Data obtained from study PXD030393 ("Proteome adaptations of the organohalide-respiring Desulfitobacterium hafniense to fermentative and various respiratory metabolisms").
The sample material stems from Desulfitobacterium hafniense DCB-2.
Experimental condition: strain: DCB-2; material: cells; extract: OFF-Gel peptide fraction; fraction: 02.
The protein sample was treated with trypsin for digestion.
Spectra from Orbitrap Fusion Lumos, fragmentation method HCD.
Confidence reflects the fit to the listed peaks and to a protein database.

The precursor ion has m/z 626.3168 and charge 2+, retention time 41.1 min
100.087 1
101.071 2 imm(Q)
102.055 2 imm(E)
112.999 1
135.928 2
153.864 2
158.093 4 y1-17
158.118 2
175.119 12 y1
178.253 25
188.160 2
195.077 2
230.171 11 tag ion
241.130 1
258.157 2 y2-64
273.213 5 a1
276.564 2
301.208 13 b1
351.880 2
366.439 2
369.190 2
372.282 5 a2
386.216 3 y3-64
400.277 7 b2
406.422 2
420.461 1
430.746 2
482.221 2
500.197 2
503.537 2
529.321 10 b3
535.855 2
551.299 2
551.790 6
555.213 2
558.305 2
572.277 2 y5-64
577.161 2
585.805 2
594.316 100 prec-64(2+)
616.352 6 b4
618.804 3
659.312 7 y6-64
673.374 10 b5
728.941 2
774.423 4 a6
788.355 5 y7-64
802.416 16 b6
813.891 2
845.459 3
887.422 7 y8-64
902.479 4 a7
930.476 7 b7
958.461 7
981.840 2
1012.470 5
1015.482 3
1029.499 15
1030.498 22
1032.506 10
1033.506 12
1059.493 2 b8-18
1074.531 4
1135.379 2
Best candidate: [TMT6plex]-AVESGEQM[Oxidation]R (very strong, 99%)
Modified residues: a TMT 6/10/11-plex tag on the N-terminus and oxidation on M8; Molecular formula: C47[13C]4H87N14[15N]O19S; Explained intensity: 60%; Bond coverage: 8 of 8; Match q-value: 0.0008; Protein match: Phospho-2-dehydro-3-deoxyheptonate aldolase (Dhaf_1152, B8G0Z6); Taxon: Desulfitobacterium hafniense; Measured neutral mass: 1250.619 Da; Peptide ends: one end was not made by the enzyme